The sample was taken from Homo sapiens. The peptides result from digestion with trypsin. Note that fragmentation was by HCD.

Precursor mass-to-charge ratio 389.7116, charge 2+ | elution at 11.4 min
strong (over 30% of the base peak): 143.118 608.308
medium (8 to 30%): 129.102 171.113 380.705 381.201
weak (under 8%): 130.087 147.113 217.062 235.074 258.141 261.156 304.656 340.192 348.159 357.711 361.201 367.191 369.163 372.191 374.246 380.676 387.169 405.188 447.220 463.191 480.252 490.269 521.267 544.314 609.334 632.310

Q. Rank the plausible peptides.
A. GISM(+15.99)LNK, probability 99%

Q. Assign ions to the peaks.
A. 147.113 = y1, 261.156 = y2, 374.246 = y3, 521.267 = y4, 608.308 = y5, 304.656 = y5^2, 361.201 = y6^2, 171.113 = b2, 258.141 = b3, 405.188 = b4, 632.310 = b6, 129.102 = y1-H2O, 130.087 = y1-NH3, 544.314 = y5-CH4SO, 387.169 = b4-H2O, 143.118 = a2, 357.711 = parent-CH4SO^2, 380.705 = parent-H2O^2, 381.201 = parent-NH3^2, 235.074 = internal SM(+15.99), 348.159 = internal ISM(+15.99)

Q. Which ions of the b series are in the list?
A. b2, b3, b4 and b6.